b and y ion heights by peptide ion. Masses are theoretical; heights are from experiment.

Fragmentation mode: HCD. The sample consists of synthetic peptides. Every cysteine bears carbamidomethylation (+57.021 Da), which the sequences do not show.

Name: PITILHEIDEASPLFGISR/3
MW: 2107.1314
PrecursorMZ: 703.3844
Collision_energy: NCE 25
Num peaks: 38
175.119 57 y1
211.144 230 b2
262.151 55 y2
312.192 38 b3
338.213 29 b6²⁺
375.235 36 y3
395.235 999 y7²⁺
402.734 96 b7²⁺
425.276 26 b4
432.257 292 y4
438.751 239 y8²⁺
459.276 72 b8²⁺
516.790 171 b9²⁺
579.325 370 y5
581.311 395 b10²⁺
616.830 481 b11²⁺
660.346 358 b12²⁺
692.409 137 y6
708.872 72 b13²⁺
765.414 51 b14²⁺
789.462 930 y7
804.461 43 b7
838.948 25 b15²⁺
842.439 69 y15²⁺
867.459 26 b16²⁺
876.494 310 y8
898.981 47 y16²⁺
917.545 81 b8
947.531 102 y9
949.505 372 y17²⁺
1006.047 32 y18²⁺
1032.572 49 b9
1076.573 42 y10
1161.615 66 b10
1191.600 93 y11
1232.652 136 b11
1304.684 27 y12
1319.684 184 b12

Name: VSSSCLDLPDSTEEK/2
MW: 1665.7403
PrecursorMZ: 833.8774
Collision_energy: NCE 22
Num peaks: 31
147.113 37 y1
187.108 46 b2
274.140 11 b3
276.155 47 y2
361.172 32 b4
405.198 38 y3
506.246 34 y4
521.202 62 b5
593.278 63 y5
634.286 100 b6
653.795 53 y11²⁺
697.311 56 y12²⁺
708.305 27 y6
740.827 165 y13²⁺
749.313 175 b7
784.343 100 y14²⁺
805.357 999 y7
862.398 269 b8
918.441 216 y8
959.450 6 b9
1033.468 344 y9
1074.477 16 b10
1146.552 151 y10
1161.509 8 b11
1262.557 11 b12
1306.583 82 y11
1391.599 12 b13
1393.615 43 y12
1480.647 33 y13
1520.642 16 b14
1567.679 7 y14

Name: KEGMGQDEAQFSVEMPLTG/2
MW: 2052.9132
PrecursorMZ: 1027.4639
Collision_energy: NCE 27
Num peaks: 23
177.087 54 y2
290.171 22 y3
387.224 999 y4
446.207 22 b4
518.264 173 y5
611.264 38 b11²⁺
631.287 20 b6
647.307 36 y6
654.780 53 b12²⁺
704.314 60 b13²⁺
746.314 49 b7
768.835 282 b14²⁺
834.356 111 b15²⁺
875.356 56 b8
882.882 63 b16²⁺
946.393 81 b9
989.948 92 b18²⁺
1074.452 111 b10
1221.521 99 b11
1308.552 59 b12
1407.621 77 b13
1536.663 67 b14
1667.704 46 b15

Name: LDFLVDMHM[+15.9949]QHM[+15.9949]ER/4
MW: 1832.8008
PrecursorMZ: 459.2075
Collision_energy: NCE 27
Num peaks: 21
175.119 44 y1
229.118 185 b2
304.162 16 y2
376.187 126 b3
377.821 77 y8³⁺
416.164 12 y9³⁺
432.179 17 y6²⁺
449.186 147 y10³⁺
451.197 41 y3
486.881 145 y11³⁺
500.708 173 y7²⁺
535.904 89 y12³⁺
566.228 272 y8²⁺
574.246 62 y13³⁺
588.256 18 y4
623.742 528 y9²⁺
673.276 999 y10²⁺
716.314 40 y5
729.818 493 y11²⁺
863.350 44 y6
1000.409 11 y7

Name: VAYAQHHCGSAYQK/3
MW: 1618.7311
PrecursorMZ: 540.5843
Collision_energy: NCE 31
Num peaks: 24
147.113 120 y1
171.113 330 b2
275.171 66 y2
334.176 33 b3
405.213 12 b4
407.182 19 y7²⁺
438.235 54 y3
475.711 55 y8²⁺
484.214 238 b8²⁺
509.272 22 y4
544.241 159 y9²⁺
556.241 20 b10²⁺
591.759 61 b11²⁺
596.304 14 y5
608.270 92 y10²⁺
643.788 420 y11²⁺
670.331 21 b6
673.291 44 b12²⁺
725.320 999 y12²⁺
737.320 22 b13²⁺
760.839 686 y13²⁺
813.356 84 y7
950.415 103 y8
1087.474 46 y9

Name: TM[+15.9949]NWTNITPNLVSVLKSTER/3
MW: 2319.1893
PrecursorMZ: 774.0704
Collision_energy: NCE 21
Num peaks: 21
175.119 23 y1
249.090 483 b2
363.133 226 b3
460.264 39 y8²⁺
492.241 67 y4
549.213 347 b4
620.336 25 y5
650.260 78 b5
671.888 328 y12²⁺
722.412 805 y13²⁺
733.420 27 y6
764.303 48 b6
778.954 282 y14²⁺
835.975 515 y15²⁺
877.387 111 b7
886.499 999 y16²⁺
919.521 63 y8
978.435 57 b8
979.539 245 y17²⁺
1036.560 654 y18²⁺
1342.769 59 y12

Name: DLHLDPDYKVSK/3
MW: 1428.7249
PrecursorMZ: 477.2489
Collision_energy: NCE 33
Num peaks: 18
147.113 999 y1
229.118 118 b2
234.145 348 y2
240.134 58 b4²⁺
312.689 673 y5²⁺
333.213 374 y3
366.177 945 b3
418.729 947 y7²⁺
461.308 215 y4
476.243 38 y8²⁺
479.261 225 b4
532.785 34 y9²⁺
594.288 740 b5
601.314 99 y10²⁺
624.372 163 y5
739.398 217 y6
806.368 118 b7
836.451 91 y7

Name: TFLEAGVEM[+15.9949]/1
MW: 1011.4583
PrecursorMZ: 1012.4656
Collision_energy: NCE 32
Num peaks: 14
166.053 586 y1
249.123 999 b2
295.096 625 y2
362.207 442 b3
394.164 80 y3
451.186 123 y4
491.250 265 b4
522.223 259 y5
562.287 69 b5
619.309 243 b6
651.265 29 y6
718.377 84 b7
764.349 22 y7
847.420 37 b8

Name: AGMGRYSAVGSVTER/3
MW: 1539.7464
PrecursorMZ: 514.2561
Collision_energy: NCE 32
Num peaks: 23
129.066 66 b2
175.119 153 y1
252.642 18 y4²⁺
296.158 16 y5²⁺
304.162 49 y2
397.684 34 b8²⁺
405.209 315 y3
473.229 39 b5
504.278 166 y4
591.310 278 y5
619.303 35 b13²⁺
636.292 22 b6
641.331 253 y12²⁺
648.331 999 y6
706.851 196 y13²⁺
723.324 121 b7
735.362 265 y14²⁺
747.400 124 y7
794.361 547 b8
818.437 42 y8
893.430 95 b9
950.451 68 b10
1037.483 17 b11

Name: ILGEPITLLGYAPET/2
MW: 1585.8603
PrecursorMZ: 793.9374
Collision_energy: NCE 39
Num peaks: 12
120.066 67 y1
227.175 208 b2
249.108 117 y2
284.197 163 b3
346.161 999 y3
413.239 81 b4
417.198 108 y4
510.292 47 b5
623.376 24 b6
724.424 85 b7
837.508 46 b8
1007.614 16 b10

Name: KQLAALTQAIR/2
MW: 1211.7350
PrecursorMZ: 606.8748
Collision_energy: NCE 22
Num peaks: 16
175.119 149 y1
257.161 163 b2
288.203 35 y2
370.245 179 b3
441.282 182 b4
487.299 57 y4
512.319 90 b5
542.827 595 y10²⁺
588.346 293 y5
625.403 137 b6
701.430 288 y6
772.468 381 y7
843.505 526 y8
956.589 999 y9
1038.631 54 b10
1084.647 853 y10

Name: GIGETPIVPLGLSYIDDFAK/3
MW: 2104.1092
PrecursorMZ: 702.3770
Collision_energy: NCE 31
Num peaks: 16
147.113 137 y1
171.113 143 b2
218.150 166 y2
365.218 259 y3
436.213 56 y7²⁺
480.245 290 y4
595.272 597 y5
668.361 47 b7
669.851 80 y12²⁺
708.356 831 y6
871.420 637 y7
958.452 999 y8
1034.588 72 b11
1128.557 380 y10
1241.641 57 y11
1338.694 102 y12

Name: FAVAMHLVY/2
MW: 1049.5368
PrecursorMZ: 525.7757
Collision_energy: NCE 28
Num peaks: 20
182.081 462 y1
219.113 999 b2
281.150 78 y2
318.181 155 b3
329.163 86 b6²⁺
385.705 252 b7²⁺
389.218 34 b4
394.234 9 y3
416.723 61 y7²⁺
435.239 31 b8²⁺
452.241 4 y8²⁺
520.259 11 b5
531.293 119 y4
657.318 127 b6
662.333 112 y5
733.370 311 y6
770.402 291 b7
832.439 507 y7
869.470 228 b8
903.476 169 y8

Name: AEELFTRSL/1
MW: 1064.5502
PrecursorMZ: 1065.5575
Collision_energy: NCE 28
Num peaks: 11
201.087 104 b2
330.130 221 b3
443.214 215 b4
476.283 58 y4
590.282 180 b5
623.351 111 y5
691.330 105 b6
736.435 855 y6
847.431 543 b7
865.478 999 y7
934.463 225 b8